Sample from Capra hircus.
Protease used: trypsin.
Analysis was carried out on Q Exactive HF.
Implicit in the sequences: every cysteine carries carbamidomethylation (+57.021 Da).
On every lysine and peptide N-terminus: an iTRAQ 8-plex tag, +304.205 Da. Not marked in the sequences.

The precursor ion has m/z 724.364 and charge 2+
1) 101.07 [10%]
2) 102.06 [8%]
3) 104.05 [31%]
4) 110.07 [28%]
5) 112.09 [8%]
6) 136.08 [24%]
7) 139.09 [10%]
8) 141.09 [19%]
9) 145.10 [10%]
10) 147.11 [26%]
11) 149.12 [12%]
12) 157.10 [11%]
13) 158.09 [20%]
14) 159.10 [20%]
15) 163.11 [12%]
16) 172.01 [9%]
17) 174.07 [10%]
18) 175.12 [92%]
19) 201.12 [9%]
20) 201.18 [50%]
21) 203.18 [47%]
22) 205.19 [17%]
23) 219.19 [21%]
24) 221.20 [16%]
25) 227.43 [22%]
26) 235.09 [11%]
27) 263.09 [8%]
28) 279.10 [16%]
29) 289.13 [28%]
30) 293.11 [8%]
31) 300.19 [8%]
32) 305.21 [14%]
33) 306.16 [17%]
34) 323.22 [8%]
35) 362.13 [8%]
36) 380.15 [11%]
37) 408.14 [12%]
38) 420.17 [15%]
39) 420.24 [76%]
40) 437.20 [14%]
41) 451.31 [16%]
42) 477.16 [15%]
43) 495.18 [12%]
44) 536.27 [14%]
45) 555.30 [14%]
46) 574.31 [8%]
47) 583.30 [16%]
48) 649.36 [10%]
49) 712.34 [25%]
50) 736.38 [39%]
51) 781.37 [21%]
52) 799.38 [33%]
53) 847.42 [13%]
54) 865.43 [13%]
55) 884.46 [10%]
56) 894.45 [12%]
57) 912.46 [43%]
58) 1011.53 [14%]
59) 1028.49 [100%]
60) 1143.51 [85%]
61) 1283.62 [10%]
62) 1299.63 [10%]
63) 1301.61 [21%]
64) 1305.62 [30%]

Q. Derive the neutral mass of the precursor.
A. By the relation M = (m/z − 1.00728) × 2, M is 1446.713 Da.

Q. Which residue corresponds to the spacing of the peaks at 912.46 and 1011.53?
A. The peaks are 99.07 apart, matching valine (V) with residue mass 99.07.

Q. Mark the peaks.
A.
175.12	y1 +R
306.16	y2 +M
437.20	y3 +M
536.27	y4 +V
649.36	y5 +L
736.38	y6 +S
865.43	y7 +E
1028.49	y8 +Y
420.24	b1 +D
583.30	b2 +Y
712.34	b3 +E
799.38	b4 +S
912.46	b5 +L
1011.53	b6 +V
158.09	y1-NH3
289.13	y2-NH3
420.17	y3-NH3
847.42	y7-H2O
781.37	b4-H2O
894.45	b5-H2O
555.30	a2
201.12	SL internal
235.09	MM-CO internal
263.09	MM internal
293.11	YE internal
300.19	SLV internal
102.06	imm(E)
104.05	imm(M)
112.09	imm(R-NH3)
136.08	imm(Y)

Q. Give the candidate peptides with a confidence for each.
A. DYESLVMMR (confident, 99%)

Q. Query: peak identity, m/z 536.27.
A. m/z 536.27: y4, the last 4 residues (VMMR), charge 1+.

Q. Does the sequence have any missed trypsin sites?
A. There are none.

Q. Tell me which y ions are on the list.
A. y1, y2, y3, y4, y5, y6, y7 and y8.

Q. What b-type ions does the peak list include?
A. b1, b2, b3, b4, b5 and b6.